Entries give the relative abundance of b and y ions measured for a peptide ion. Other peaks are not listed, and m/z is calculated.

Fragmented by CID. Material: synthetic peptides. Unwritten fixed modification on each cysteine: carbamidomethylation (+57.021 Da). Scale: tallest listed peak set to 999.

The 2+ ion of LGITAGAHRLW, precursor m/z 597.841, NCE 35
(205.10, 50) y1
(284.20, 40) b3
(318.18, 80) y2
(341.69, 20) y5(2+)
(361.20, 10) b8(2+)
(370.20, 90) y6(2+)
(385.24, 80) b4
(405.72, 90) y7(2+)
(439.25, 440) b9(2+)
(456.28, 739) b5
(474.28, 280) y3
(495.80, 799) b10(2+)
(513.30, 260) b6
(541.30, 240) y10(2+)
(584.34, 60) b7
(611.34, 430) y4
(682.38, 210) y5
(721.40, 160) b8
(739.40, 999) y6
(810.44, 480) y7
(877.50, 180) b9
(911.48, 310) y8
(990.58, 70) b10
(1024.57, 10) y9

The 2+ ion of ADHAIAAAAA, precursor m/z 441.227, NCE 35
(161.09, 70) y2
(232.13, 30) y3
(303.17, 20) y4
(361.19, 200) b8(2+)
(374.20, 60) y5
(396.70, 999) b9(2+)
(405.71, 20) y9(2+)
(508.25, 40) b5
(579.29, 30) b6
(650.33, 110) b7
(721.36, 360) b8
(792.40, 70) b9

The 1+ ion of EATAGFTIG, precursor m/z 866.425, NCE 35
(430.19, 26) b5
(437.24, 26) y4
(494.26, 51) y5
(565.30, 77) y6
(577.26, 256) b6
(666.35, 102) y7
(678.31, 333) b7
(737.38, 77) y8
(791.39, 999) b8

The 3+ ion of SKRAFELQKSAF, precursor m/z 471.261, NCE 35
(166.09, 140) y1
(216.13, 10) b2
(226.63, 20) y4(2+)
(237.12, 40) y2
(290.66, 20) y5(2+)
(295.67, 70) b5(2+)
(324.16, 30) y3
(347.20, 90) y6(2+)
(360.20, 170) b6(2+)
(372.24, 40) b3
(411.72, 20) y7(2+)
(416.74, 629) b7(2+)
(443.27, 130) b4
(452.25, 200) y4
(480.77, 60) b8(2+)
(485.26, 20) y8(2+)
(544.81, 160) b9(2+)
(580.31, 320) y5
(588.33, 100) b10(2+)
(590.34, 130) b5
(598.82, 240) y10(2+)
(623.85, 999) b11(2+)
(662.87, 20) y11(2+)
(693.39, 170) y6
(719.38, 130) b6
(822.44, 30) y7
(832.47, 40) b7
(960.53, 60) b8